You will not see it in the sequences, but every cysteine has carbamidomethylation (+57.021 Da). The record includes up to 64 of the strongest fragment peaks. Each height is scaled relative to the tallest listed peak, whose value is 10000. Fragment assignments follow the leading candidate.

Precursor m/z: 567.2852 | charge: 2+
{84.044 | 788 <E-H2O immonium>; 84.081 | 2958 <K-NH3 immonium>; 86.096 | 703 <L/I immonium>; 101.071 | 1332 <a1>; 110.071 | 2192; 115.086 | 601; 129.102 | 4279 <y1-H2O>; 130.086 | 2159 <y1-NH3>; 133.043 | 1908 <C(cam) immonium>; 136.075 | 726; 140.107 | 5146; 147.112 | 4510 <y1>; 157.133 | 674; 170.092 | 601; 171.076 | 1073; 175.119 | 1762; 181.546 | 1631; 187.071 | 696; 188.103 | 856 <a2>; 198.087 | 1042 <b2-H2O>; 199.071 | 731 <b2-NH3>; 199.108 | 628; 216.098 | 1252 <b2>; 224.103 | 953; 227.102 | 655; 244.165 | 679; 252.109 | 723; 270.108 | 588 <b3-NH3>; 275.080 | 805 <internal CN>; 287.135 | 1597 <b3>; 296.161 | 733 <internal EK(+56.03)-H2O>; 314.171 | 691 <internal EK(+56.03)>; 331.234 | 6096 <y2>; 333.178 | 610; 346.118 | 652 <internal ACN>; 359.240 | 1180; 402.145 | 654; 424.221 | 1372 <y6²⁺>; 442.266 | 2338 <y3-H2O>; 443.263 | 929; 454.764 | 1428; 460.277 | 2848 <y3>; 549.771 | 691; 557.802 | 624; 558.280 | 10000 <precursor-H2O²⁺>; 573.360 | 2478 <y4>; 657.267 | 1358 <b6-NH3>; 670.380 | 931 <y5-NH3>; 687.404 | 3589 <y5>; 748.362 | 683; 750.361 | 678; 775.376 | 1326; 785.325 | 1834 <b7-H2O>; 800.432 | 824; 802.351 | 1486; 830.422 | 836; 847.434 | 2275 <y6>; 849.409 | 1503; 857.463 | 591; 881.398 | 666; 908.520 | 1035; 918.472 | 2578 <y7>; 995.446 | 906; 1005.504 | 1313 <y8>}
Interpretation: QSACNLEK(+56.03)K
Match confidence: high
Also possible: none found
Mods: propionylation on K8
Molecular formula: C46H80N14O17S
Error: +1.0 ppm
Share of listed intensity explained: 65%
Bonds covered: 8 of 8
Protein match: Myosin-9 (MYH9, P35579)
Location: 1434-1442
Organism: Homo sapiens

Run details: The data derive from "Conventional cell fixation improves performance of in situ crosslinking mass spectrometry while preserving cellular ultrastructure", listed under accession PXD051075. Organisms in this study: Escherichia coli and Homo sapiens. Conditions of this sample: strain: A549; material: cells; treatment: 4% formaldehyde fixation; dose: 1 mM labeling reagent; time: 30 min labeling; medium: Ham's F-12K with 10% FBS. Proteins were proteolysed with trypsin. Spectra from Orbitrap Eclipse, fragmentation method HCD.